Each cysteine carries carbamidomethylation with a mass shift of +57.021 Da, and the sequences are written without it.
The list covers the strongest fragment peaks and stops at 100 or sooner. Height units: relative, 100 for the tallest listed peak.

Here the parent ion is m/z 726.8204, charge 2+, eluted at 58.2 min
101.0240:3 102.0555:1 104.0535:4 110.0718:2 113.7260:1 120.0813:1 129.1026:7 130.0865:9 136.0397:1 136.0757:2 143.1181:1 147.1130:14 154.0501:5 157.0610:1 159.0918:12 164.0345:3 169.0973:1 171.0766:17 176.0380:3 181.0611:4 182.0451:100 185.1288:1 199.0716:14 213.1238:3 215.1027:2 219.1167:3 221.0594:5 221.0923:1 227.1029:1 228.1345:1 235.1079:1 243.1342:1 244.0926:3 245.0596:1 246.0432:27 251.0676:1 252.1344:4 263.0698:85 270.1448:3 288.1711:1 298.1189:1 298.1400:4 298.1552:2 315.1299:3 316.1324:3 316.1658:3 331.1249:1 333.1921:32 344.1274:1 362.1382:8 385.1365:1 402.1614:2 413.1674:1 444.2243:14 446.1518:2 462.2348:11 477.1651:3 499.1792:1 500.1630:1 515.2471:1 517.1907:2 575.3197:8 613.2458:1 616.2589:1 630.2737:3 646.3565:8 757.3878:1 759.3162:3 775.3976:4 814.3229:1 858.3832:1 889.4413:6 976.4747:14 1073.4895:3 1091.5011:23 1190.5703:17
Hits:
#1 DM[+15.9949]VDSNEALEWK (confidence 99%)
Chemical formula: C61H93N15O24S | Intensity explained: 60% | Bonds covered: 10 of 11 | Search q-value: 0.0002 | Measured neutral mass: 1451.626 Da
Explained peaks: 263.0698 is b2; 333.1921 is y2; 1091.5011 is y9; 1190.5703 is y10; 976.4747 is y8; 199.0716 is b2-64; 147.1130 is y1; 444.2243 is y3-18; 159.0918 is immonium W; 462.2348 is y3; 130.0865 is y1-17; 362.1382 is b3; 575.3197 is y4; 646.3565 is y5; 129.1026 is y1-18; 889.4413 is y7; 298.1400 is b3-64; 775.3976 is y6; 104.0535 is immonium M; 1073.4895 is y9-18; 316.1658 is y2-17; 477.1651 is b4; 244.0926 is int NE; 315.1299 is int NEA; 446.1518 is int DSNE; 215.1027 is int VD; 402.1614 is int SNEA; 243.1342 is int LE; 185.1288 is int AL; 331.1249 is int SNE; 413.1674 is b4-64; 102.0555 is immonium E; 814.3229 is b8-64; 245.0596 is b2-18; 757.3878 is y6-18; 344.1274 is b3-18

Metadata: Proteins were cut into peptides with trypsin. MS used: Q Exactive.